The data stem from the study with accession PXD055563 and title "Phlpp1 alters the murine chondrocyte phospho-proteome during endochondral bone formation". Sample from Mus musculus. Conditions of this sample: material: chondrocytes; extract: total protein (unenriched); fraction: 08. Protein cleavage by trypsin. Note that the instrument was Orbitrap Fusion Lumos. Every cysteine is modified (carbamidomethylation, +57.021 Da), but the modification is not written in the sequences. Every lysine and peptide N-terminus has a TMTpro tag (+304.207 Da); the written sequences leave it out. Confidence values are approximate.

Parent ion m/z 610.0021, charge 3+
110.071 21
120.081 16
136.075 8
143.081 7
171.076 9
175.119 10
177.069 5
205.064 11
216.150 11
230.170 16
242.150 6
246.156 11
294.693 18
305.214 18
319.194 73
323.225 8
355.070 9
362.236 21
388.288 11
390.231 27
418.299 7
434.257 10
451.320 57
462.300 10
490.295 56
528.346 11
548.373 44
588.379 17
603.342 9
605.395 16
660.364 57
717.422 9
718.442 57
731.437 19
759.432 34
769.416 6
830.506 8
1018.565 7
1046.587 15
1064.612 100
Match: GQP[Oxidation]GVM[Oxidation]GFP[Oxidation]GPK
Match probability: 90%
Modified residues: oxidation on P3, oxidation on M6 and oxidation on P9
Elemental formula: C69[13C]14H132N16[15N]4O23S
Matched intensity: 52%
Precursor neutral mass: 1826.984 Da
Residues the ladder does not order: M6-F8
Matched peaks: 718.442: y_4, 451.320: y_1, 660.364: b_4, 490.295: b_2, 548.373: y_2, 759.432: b_5, 362.236: b_1, 731.437: a_5, 305.214: whole tag, 605.395: y_3, 120.081: immonium F, 205.064: internal M[Oxidation]G, 462.300: a_2, 171.076: internal P[Oxidation]G, 603.342: b_3, 143.081: internal P[Oxidation]G-28, 177.069: internal M[Oxidation]G-28